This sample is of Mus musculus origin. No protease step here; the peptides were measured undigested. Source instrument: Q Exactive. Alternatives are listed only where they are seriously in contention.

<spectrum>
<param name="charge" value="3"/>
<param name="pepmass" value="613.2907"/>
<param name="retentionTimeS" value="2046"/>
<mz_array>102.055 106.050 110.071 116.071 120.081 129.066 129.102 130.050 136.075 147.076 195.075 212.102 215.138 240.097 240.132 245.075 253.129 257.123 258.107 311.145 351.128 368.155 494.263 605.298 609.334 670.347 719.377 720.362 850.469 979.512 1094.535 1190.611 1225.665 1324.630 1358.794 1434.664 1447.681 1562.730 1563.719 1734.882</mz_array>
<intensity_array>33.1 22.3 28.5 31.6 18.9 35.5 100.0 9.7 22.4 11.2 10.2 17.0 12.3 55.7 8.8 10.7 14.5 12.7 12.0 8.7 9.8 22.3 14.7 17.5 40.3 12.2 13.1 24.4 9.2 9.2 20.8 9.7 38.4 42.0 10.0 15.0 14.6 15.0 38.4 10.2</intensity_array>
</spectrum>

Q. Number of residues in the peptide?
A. The peptide is 15 residues long.

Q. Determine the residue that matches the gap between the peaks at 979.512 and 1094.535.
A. Spacing 115.023 -> aspartate (D), residue mass 115.027.

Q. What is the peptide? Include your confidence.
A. EQQQTEDELQDKIHP 99%

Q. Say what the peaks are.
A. a1 at 102.06, immonium H at 110.07, y1 at 116.07, b2-H2O at 240.10, internal-ED at 245.08, y2 at 253.13, internal-QQ at 257.12, b2 at 258.11, b3-H2O at 368.16, y5 at 609.33, y6-H2O at 719.38, y6-NH3 at 720.36, y7 at 850.47, y8 at 979.51, y9 at 1094.54, y11 at 1324.63, y12-H2O at 1434.66, y13-H2O at 1562.73, y13-NH3 at 1563.72

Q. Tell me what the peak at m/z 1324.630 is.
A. The peak at m/z 1324.630 belongs to y11, i.e. the last 11 residues (TEDELQDKIHP), charge 1+.

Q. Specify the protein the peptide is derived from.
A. Beta-casein (CSN2, P02666, Bos taurus), residues 52 to 66.

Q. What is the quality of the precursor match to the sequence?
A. Calculated m/z: 613.2903; error: +0.7 ppm.